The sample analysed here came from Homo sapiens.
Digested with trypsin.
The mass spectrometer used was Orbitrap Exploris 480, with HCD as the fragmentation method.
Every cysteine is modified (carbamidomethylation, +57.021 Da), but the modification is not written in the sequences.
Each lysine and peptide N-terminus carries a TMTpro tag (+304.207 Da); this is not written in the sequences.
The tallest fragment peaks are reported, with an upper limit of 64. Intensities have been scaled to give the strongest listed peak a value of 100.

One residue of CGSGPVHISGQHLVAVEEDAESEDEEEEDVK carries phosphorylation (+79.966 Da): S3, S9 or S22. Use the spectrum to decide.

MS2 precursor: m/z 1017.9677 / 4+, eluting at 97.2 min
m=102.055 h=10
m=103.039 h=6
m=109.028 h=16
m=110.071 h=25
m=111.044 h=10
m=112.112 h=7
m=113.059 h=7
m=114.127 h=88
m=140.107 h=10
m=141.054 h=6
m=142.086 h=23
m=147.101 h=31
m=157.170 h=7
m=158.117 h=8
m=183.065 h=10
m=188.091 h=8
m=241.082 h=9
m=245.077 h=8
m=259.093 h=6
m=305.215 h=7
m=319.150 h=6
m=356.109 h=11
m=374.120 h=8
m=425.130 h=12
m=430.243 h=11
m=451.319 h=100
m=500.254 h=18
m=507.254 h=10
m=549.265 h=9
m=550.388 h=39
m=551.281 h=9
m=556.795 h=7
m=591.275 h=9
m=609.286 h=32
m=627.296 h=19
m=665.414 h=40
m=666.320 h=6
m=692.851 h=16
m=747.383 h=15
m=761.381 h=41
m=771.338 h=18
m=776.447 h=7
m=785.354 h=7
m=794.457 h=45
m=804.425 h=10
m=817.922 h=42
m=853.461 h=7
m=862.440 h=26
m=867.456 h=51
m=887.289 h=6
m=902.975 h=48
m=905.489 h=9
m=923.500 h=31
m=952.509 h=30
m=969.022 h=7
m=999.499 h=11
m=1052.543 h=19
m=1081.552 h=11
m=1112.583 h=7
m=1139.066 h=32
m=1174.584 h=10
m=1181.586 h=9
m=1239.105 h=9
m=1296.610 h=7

The modification is located at S22, i.e. CGSGPVHISGQHLVAVEEDAES(+79.97)EDEEEEDVK. With the modification on S22 there is a fit to b_13++ at 817.922, b_14++ at 867.456 and b_15++ at 902.975; with it on S9 there is not. With the modification on S22 there is a fit to b_13++ at 817.922, b_14++ at 867.456 and b_15++ at 902.975; with it on S3 there is not.

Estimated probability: 0.99
Fragment ions: 102.055 E immonium, 110.071 H immonium, 241.082 int. EE-H2O, 245.077 int. ED, 259.093 int. EE, 305.215 tag ion, 356.109 int. EED-H2O, 374.120 int. EED, 451.319 y_1, 500.254 b_7++, 550.388 y_2, 556.795 b_8++, 665.414 y_3, 666.320 b_4, 692.851 b_11++, 761.381 b_12++, 776.447 y_4-H2O, 794.457 y_4, 817.922 b_13++, 862.440 b_6, 867.456 b_14++, 902.975 b_15++, 905.489 y_5-H2O, 923.500 y_5, 952.509 b_16++, 999.499 b_7, 1052.543 y_6, 1081.552 b_18++, 1112.583 b_8, 1139.066 b_19++, 1174.584 b_20++, 1181.586 y_7, 1239.105 b_21++, 1296.610 y_8